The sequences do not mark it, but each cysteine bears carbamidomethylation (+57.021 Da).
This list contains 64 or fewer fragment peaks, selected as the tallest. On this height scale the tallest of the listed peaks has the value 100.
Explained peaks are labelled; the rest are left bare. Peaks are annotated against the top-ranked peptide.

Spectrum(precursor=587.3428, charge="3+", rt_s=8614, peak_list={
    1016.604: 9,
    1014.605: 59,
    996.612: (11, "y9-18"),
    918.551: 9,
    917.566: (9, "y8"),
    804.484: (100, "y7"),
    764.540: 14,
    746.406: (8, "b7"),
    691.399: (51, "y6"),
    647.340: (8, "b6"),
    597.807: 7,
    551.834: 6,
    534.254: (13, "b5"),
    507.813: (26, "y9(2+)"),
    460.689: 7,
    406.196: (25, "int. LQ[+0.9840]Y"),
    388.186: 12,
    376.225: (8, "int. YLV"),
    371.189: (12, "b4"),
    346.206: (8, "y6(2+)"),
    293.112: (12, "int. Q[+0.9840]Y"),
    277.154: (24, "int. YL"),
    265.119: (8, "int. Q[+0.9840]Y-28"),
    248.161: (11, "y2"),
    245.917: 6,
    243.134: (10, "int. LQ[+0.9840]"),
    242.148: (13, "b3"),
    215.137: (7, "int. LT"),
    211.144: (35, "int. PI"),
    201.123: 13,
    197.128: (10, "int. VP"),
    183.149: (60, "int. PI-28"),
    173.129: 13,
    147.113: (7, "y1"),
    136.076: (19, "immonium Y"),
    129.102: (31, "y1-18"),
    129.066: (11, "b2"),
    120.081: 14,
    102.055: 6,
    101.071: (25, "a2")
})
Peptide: GALQ[+0.9840]YLVPILTQTLTK (probable)
Mods: deamidation on Q4 | Elemental formula: C82H138N18O24 | Monoisotopic mass: 1759.0131 Da | Share of listed intensity explained: 76% | Cleavages seen: 11 of 15 | From protein: Importin subunit beta-1 (Kpnb1, P70168) | Position in protein: 317-332 | Organism: Mus musculus | Stretches of unproven order: G1-A2, T11-L14

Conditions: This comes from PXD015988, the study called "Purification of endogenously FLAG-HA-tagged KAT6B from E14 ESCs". Organism: Mus musculus. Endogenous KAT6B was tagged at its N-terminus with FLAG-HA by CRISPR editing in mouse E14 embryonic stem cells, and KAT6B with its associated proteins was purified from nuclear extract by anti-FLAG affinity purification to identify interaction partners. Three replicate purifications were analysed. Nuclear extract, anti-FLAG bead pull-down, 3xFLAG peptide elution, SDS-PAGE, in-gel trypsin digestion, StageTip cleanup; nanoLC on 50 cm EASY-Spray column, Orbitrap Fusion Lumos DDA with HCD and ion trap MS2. For digestion, trypsin was used. Recorded with HCD fragmentation (instrument: Orbitrap Fusion Lumos).